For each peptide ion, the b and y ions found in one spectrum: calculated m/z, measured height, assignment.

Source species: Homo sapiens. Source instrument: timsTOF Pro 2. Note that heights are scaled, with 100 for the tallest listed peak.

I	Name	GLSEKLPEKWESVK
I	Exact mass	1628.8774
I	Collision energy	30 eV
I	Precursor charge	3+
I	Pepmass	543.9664
501.766  100 [y8^2]
584.822  92 [b10^2]
622.356  76 [y10^2]
776.430  74 [y6]
686.877  69 [y11^2]
387.187  66 [b4]
649.343  64 [b11^2]
462.256  55 [y4]
648.335  53 [y5]
258.145  52 [b3]
628.366  48 [b6]
730.393  47 [y12^2]
453.240  41 [y7^2]
1115.609  34 [y9]
742.393  31 [b13^2]
854.462  23 [b8]
1002.525  23 [y8]
END

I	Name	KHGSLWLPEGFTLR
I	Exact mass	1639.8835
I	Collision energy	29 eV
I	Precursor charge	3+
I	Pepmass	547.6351
410.222  100 [y7^2]
819.436  98 [y7]
536.319  59 [y4]
722.383  58 [y6]
410.215  57 [b4]
466.764  56 [y8^2]
389.251  54 [y3]
593.341  51 [y5]
709.378  48 [b6]
1048.557  47 [b9]
822.462  39 [b7]
355.193  38 [b6^2]
688.372  38 [y12^2]
553.293  30 [b10^2]
932.520  26 [y8]
523.299  23 [b5]
END

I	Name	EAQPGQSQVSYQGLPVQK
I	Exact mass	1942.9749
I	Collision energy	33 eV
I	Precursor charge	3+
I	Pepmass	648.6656
769.457  100 [y7]
641.398  74 [y6]
471.293  64 [y4]
1118.620  58 [y10]
1019.552  54 [y9]
932.520  39 [y8]
329.146  21 [b3]
END

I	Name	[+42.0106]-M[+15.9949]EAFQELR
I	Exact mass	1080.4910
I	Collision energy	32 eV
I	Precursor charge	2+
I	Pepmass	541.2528
763.410  100 [y6]
692.373  69 [y5]
892.452  66 [y7]
545.304  59 [y4]
794.303  57 [b6]
288.203  56 [y2]
537.201  51 [b4]
417.246  50 [y3]
319.096  42 [b2]
390.133  36 [b3]
END

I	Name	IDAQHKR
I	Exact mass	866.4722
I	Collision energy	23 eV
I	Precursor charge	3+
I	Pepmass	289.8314
568.331  100 [y4]
377.701  92 [y6^2]
440.273  81 [y3]
639.369  65 [y5]
303.214  64 [y2]
END

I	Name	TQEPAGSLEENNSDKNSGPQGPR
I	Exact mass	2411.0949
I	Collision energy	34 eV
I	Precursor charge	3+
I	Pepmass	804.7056
1092.002  100 [y21^2]
230.114  77 [b2]
571.781  67 [y11^2]
914.925  59 [y17^2]
528.265  53 [y10^2]
359.156  52 [b3]
943.435  52 [y18^2]
871.409  48 [y16^2]
584.267  39 [b6]
1027.480  39 [y20^2]
750.345  36 [y14^2]
940.496  30 [y9]
611.326  29 [y6]
698.358  16 [y7]
671.299  4 [b7]
784.384  4 [b8]
END

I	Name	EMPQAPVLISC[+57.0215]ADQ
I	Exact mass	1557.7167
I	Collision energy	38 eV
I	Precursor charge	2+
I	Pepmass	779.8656
493.171  100 [y4]
693.287  96 [y6]
866.444  94 [b8]
580.203  81 [y5]
557.239  80 [b5]
486.202  77 [b4]
1002.492  71 [y9]
979.528  63 [b9]
753.360  58 [b7]
905.440  56 [y8]
1073.530  50 [y10]
806.371  49 [y7]
1226.591  45 [b11]
1298.641  38 [y12]
END

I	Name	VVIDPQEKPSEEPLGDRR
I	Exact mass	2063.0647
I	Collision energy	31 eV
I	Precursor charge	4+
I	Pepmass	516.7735
642.339  100 [y11^2]
578.291  92 [y10^2]
770.889  81 [y13^2]
706.860  51 [y12^2]
331.220  45 [y2]
357.206  43 [y6^2]
529.765  40 [y9^2]
676.341  39 [b12^2]
616.353  34 [y5]
1155.575  34 [y10]
503.268  29 [y4]
819.416  27 [y14^2]
842.448  27 [y7]
486.249  24 [y8^2]
713.405  13 [y6]
876.929  11 [y15^2]
END

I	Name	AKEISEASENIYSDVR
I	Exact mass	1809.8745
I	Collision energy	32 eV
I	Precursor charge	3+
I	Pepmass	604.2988
274.187  100 [y2]
639.310  94 [y5]
530.251  72 [b10^2]
529.298  65 [b5]
729.378  62 [b7]
476.246  57 [y4]
685.315  56 [y12^2]
329.182  48 [b3]
433.722  46 [y7^2]
658.341  44 [b6]
769.354  39 [b14^2]
376.701  39 [y6^2]
1059.495  36 [b10]
498.243  35 [y8^2]
1172.579  35 [b11]
389.214  34 [y3]
752.394  33 [y6]
816.410  32 [b8]
442.266  31 [b4]
1082.511  31 [y9]
1153.548  29 [y10]
945.452  26 [b9]
473.230  25 [b9^2]
866.437  23 [y7]
586.793  10 [b11^2]
END

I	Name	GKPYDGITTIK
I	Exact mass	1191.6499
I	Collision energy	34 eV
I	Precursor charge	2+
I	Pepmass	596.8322
361.245  100 [y3]
1007.541  91 [y9]
910.488  67 [y8]
561.267  60 [b5]
747.425  57 [y7]
462.292  55 [y4]
632.398  39 [y6]
731.372  30 [b7]
933.468  29 [b9]
618.288  26 [b6]
END

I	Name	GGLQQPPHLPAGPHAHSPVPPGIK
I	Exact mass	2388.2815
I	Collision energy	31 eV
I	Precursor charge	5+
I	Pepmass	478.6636
511.324  100 [y5]
414.271  41 [y4]
1065.553  29 [b22^2]
317.218  28 [y3]
794.477  27 [y8]
928.500  26 [b9]
260.197  21 [y2]
610.392  19 [y6]
707.445  19 [y7]
988.516  16 [b20^2]
931.536  13 [y9]
729.884  12 [b15^2]
890.456  12 [b18^2]
END